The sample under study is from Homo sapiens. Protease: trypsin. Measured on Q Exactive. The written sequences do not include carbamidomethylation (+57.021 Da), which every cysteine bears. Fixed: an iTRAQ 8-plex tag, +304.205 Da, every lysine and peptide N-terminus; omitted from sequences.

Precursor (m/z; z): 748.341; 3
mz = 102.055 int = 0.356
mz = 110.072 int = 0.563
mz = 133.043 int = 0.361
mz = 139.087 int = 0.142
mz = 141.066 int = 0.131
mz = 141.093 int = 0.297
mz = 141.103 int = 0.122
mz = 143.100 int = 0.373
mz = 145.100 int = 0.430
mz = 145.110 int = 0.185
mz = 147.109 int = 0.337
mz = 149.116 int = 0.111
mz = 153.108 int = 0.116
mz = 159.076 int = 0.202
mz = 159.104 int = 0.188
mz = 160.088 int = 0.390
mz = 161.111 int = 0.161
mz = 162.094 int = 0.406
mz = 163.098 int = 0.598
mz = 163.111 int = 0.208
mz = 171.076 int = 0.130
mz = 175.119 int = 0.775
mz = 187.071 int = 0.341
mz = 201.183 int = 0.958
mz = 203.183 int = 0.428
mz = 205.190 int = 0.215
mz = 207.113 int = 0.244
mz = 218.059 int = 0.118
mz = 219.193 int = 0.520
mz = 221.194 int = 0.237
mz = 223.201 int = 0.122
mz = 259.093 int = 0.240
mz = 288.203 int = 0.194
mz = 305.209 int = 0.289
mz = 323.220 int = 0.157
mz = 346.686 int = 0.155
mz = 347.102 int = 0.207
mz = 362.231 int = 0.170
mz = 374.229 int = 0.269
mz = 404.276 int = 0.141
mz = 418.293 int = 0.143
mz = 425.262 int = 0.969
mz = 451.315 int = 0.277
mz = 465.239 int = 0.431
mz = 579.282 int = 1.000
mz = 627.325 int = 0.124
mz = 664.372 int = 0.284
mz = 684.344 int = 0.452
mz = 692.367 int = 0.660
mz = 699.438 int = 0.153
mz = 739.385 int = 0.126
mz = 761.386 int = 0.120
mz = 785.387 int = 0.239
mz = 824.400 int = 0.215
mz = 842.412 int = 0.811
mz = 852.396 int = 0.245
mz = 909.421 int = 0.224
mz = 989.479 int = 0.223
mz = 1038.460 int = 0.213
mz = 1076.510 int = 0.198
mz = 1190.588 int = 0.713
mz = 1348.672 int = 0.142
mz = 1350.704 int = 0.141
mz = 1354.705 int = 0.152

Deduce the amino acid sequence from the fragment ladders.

Converting the precursor at m/z 748.341 (3+) to neutral mass gives 2242.001 Da.

Start at 19.018 (water plus a proton) and follow the y series from the C-terminus:
y1 175.119: +156.101 = R
y2 288.203: +113.084 = L/I
y3 425.262: +137.059 = H
y5 627.325: +202.063 = a gap consistent with A + M, or D + S
y6 684.344: +57.019 = G
y7 785.387: +101.043 = T
y8 842.412: +57.025 = G
y9 989.479: +147.067 = F
y10 1076.510: +87.031 = S
Delta (MH+ - last y): 1166.50 = an unresolved gap

Start at 1.007 (a proton) and follow the b series from the N-terminus:
b1 465.239: +464.232 = C(+57.02) with the terminal +304.21
b2 579.282: +114.043 = N
b3 692.367: +113.085 = L/I
b4 852.396: +160.029 = C(+57.02)
b5 909.421: +57.025 = G
b6 1038.460: +129.039 = E

Between the cleavages of b 1038.460 and y 1076.510, by the precursor mass: 129.05 = E

From these steps alone: CNLCGEESFGTG(202.063 Da)HLR. Leu and Ile weigh the same, so both are written L.

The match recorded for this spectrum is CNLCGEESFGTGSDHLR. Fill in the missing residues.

202.063: SD, 202.059 by calculation
The whole peptide comes to 2242.005 Da, against 2242.001 measured.

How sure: secure, 99%
Interpreted peaks: 102.055 is E immonium, 110.072 is H immonium, 133.043 is C(cam) immonium, 175.119 is y1, 288.203 is y2, 347.102 is int(CGE), 425.262 is y3, 465.239 is b1, 579.282 is b2, 627.325 is y5, 664.372 is a3, 684.344 is y6, 692.367 is b3, 785.387 is y7, 824.400 is y8-H2O, 842.412 is y8, 852.396 is b4, 909.421 is b5, 989.479 is y9, 1038.460 is b6, 1076.510 is y10